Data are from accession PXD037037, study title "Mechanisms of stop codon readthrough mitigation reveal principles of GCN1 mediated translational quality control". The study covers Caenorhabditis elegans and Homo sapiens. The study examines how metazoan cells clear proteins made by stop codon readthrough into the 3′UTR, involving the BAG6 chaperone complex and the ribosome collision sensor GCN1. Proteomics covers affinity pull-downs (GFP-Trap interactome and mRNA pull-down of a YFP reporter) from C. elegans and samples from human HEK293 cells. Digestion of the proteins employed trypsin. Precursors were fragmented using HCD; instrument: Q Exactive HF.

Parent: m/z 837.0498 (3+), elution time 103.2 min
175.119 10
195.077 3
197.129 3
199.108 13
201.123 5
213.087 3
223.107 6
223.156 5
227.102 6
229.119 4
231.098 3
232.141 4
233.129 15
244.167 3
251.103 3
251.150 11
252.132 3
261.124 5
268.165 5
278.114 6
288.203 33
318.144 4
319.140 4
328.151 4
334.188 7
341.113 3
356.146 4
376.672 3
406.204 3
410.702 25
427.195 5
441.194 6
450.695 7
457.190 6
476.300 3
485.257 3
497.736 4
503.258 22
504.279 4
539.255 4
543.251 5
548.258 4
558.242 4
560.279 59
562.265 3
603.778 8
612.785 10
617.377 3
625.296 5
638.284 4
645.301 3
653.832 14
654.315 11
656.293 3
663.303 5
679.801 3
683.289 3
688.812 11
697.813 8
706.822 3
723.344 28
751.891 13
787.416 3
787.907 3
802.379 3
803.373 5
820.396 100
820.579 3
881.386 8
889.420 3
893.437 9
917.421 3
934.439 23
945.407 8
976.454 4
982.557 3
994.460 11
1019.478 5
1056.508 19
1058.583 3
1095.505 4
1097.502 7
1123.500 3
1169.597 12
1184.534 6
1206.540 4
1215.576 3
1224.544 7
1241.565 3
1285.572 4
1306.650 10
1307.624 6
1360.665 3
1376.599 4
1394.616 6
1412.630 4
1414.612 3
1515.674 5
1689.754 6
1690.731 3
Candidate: TPEETWHLTETSYNPYGPSSGR, 0.99
Elemental formula: C110H157N29O39; Mass error: +3.3 ppm; Precursor neutral mass: 2508.128 Da; Stretches of unproven order: T1-P2, W6-H7
Identified fragments: 820.396 [y8+]; 560.279 [y6+]; 723.344 [y7+]; 410.702 [y8++]; 934.439 [y9+]; 503.258 [y5+]; 233.129 [int PY-CO]; 199.108 [b2+]; 994.460 [b8+]; 251.150 [int HL]; 612.785 [b10++]; 175.119 [y1+]; 603.778 [b10-H2O++]; 881.386 [b7+]; 697.813 [b12-H2O++]; 1224.544 [b10+]; 1097.502 [y10+]; 457.190 [b4+]; 1394.616 [b12-H2O+]; 278.114 [int YN]; 441.194 [b7++]; 1689.754 [b14+]; 223.107 [int SY-CO]; 227.102 [int PE]; 1184.534 [y11+]; 1515.674 [y14+]; 261.124 [int PY]; 543.251 [y6-NH3+]; 803.373 [y8-NH3+]; 223.156 [int HL-CO]; 663.303 [b11++]; 318.144 [int PYG]; 1095.505 [b9+]; 1412.630 [b12+]; 497.736 [b8++]; 356.146 [int PEE]; 232.141 [y2+]; 328.151 [b3+]; 548.258 [b9++]; 1206.540 [b10-H2O+]; 539.255 [b9-H2O++]; 558.242 [b5+]; 1285.572 [y12+]; 976.454 [y17++]; 231.098 [int ET]; 406.204 [y4+]; 251.103 [int SY]; 252.132 [y5++]; 706.822 [b12++]; 213.087 [int ET-H2O]; 802.379 [y8-H2O+]